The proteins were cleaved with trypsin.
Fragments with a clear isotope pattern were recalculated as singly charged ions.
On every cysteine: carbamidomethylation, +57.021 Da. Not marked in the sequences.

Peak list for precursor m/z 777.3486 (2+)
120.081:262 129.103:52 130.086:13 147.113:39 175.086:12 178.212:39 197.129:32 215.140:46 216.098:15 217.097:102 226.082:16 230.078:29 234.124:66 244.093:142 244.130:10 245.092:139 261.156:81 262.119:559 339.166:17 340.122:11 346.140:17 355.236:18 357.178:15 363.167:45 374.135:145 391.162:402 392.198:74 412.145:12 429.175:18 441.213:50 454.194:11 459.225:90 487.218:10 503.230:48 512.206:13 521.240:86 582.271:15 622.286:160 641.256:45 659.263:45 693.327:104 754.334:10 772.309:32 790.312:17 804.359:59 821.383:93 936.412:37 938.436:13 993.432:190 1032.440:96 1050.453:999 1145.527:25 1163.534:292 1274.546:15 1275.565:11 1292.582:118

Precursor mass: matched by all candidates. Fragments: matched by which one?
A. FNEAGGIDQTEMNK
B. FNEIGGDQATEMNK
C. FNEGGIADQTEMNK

Answer: B
Matched ions (b and y): 11 for A, 15 for B and 12 for C.

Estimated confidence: very strong, 99%
Assigned peaks: 147.113 (y1), 261.156 (y2), 392.198 (y3), 521.240 (y4), 622.286 (y5), 693.327 (y6), 821.383 (y7), 936.412 (y8), 993.432 (y9), 1050.453 (y10), 1163.534 (y11), 582.271 (y11^2), 1292.582 (y12), 262.119 (b2), 391.162 (b3), 129.103 (y1-H2O), 130.086 (y1-NH3), 244.130 (y2-NH3), 503.230 (y4-H2O), 804.359 (y7-NH3), 1032.440 (y10-H2O), 1145.527 (y11-H2O), 1275.565 (y12-NH3), 245.092 (b2-NH3), 374.135 (b3-NH3), 487.218 (b4-NH3), 234.124 (a2), 363.167 (a3), 216.098 (internal NE-CO), 226.082 (internal NE-H2O), 230.078 (internal GGD), 244.093 (internal NE), 339.166 (internal NEI-H2O), 357.178 (internal NEI), 120.081 (Imm-F)